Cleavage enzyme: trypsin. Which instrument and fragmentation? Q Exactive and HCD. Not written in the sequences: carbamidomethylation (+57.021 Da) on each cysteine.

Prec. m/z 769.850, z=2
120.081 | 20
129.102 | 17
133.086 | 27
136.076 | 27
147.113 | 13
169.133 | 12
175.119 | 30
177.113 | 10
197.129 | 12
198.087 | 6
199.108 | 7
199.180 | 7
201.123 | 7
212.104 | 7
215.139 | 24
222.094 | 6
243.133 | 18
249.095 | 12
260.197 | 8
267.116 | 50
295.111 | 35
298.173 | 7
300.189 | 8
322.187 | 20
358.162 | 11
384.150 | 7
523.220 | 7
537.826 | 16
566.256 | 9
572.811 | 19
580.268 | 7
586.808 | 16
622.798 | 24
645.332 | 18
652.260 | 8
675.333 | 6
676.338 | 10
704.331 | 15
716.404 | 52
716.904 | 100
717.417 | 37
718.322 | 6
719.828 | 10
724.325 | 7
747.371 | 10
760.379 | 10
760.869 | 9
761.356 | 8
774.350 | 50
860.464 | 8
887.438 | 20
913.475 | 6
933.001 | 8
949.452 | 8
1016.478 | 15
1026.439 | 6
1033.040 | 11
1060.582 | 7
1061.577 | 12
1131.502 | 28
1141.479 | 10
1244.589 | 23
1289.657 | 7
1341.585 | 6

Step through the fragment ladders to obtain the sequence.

The precursor appears at m/z 769.850 with charge 2+; its neutral mass is 1537.685 Da.

y ions in order from the C-terminus, measured from water plus a proton (19.018):
y1 175.119: +156.101 = R
y2 322.187: +147.068 = F
y4 580.268: +258.081 = tentatively E + E
y6 774.350: +194.082 = a mass that would fit G + H
y7 887.438: +113.088 = L/I
y8 1016.478: +129.040 = E
y9 1131.502: +115.024 = D
y10 1244.589: +113.087 = L/I
Step from the last y ion to MH+: 294.10 = a mass that would fit F + M(+15.99), or M + Y

From a start of one proton (1.007), the b ions read from the N-terminal end:
b2 295.111: +294.104 = a mass that would fit F + M(+15.99), or M + Y
b4 523.220: +228.109 = a mass that would fit D + L/I, or E + V, or M + P
b5 652.260: +129.040 = E

From these steps alone: <294.104>LDEL<194.082><258.081>FR. L = Leu or Ile.

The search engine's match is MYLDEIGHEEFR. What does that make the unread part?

MY weighs 294.104, for the gap of 294.104.
GH weighs 194.080, for the gap of 194.082.
EE weighs 258.085, for the gap of 258.081.
Calculated mass 1537.687 Da; observed 1537.685 Da.

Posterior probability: 99%
Peak assignments: {"120.081": "imm. F", "136.076": "imm. Y", "175.119": "y1", "267.116": "a2", "295.111": "b2", "322.187": "y2", "358.162": "int LDE", "523.220": "b4", "566.256": "y9++", "580.268": "y4", "622.798": "y10++", "652.260": "b5", "704.331": "y11++", "774.350": "y6", "887.438": "y7", "1016.478": "y8", "1131.502": "y9", "1244.589": "y10"}